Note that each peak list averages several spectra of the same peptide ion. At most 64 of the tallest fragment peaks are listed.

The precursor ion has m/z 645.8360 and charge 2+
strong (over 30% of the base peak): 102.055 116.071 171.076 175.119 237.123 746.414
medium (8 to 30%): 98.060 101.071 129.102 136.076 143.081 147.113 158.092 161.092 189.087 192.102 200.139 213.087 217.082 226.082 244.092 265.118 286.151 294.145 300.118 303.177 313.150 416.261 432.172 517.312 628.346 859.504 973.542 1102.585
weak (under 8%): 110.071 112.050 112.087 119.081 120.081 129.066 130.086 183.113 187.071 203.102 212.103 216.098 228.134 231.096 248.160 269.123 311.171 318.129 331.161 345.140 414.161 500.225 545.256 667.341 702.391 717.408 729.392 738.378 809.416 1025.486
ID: STENITQTIQR [0.99]
Formula: C52H91N17O21; Calculated monoisotopic mass: 1289.6575 Da; Matched intensity: 66%; Bond coverage: 8 of 10
Ion assignments: 101.07 immonium Q, 102.06 immonium E, 112.09 immonium R-NH3, 158.09 y1-NH3, 161.09 a2, 171.08 b2-H2O, 175.12 y1, 189.09 b2, 200.14 int NI-CO, 203.10 int TE-CO, 213.09 int TE-H2O, 216.10 int EN-CO, 226.08 int EN-H2O, 228.13 int NI, 231.10 int TE, 244.09 int EN, 286.15 y2-NH3, 300.12 b3-H2O, 303.18 y2, 313.15 int TQT-H2O, 318.13 b3, 331.16 int TQT, 345.14 int TEN, 414.16 b4-H2O, 416.26 y3, 432.17 b4, 517.31 y4, 545.26 b5, 628.35 y5-NH3, 729.39 y6-NH3, 746.41 y6, 859.50 y7, 973.54 y8, 1102.59 y9

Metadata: The biological source of the sample is Escherichia coli. Precursor fragmentation: HCD.